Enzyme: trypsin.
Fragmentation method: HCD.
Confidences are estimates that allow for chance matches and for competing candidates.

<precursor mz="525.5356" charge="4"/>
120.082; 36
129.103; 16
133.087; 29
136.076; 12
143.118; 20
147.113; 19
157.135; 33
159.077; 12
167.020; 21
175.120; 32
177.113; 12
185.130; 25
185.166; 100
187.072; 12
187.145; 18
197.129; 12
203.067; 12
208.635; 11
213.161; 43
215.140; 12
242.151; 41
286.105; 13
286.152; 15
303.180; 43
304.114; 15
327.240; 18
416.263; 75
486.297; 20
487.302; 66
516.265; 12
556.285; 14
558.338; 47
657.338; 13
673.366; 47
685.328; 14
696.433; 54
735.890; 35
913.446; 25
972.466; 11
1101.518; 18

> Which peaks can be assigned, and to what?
[(157.135, "int. AI-CO"), (159.077, "int. DA-CO"), (175.120, "y1"), (185.130, "int. AI"), (185.166, "a2"), (187.072, "int. DA"), (187.145, "int. TI-CO"), (197.129, "int. TI-H2O"), (203.067, "int. SD"), (208.635, "y3^2+"), (213.161, "b2"), (215.140, "int. TI"), (242.151, "int. IQ"), (286.105, "int. SDT-H2O"), (286.152, "y2-NH3"), (303.180, "y2"), (304.114, "int. SDT"), (416.263, "y3"), (487.302, "y4"), (516.265, "b5"), (558.338, "y5"), (657.338, "b12^2+"), (673.366, "y6"), (735.890, "y13^2+")]

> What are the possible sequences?
LVSDTIGQRVDEIDAAIQR
Confidence in the match: almost certain, 99%

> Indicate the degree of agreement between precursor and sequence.
The expected m/z is 525.5327, making the error +5.4 ppm.

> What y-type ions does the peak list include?
y1, y2, y3, y4, y5, y6 and y13.

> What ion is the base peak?
The identity of the m/z 185.166 peak is a2: the first 2 residues (LV), charge 1+, minus CO.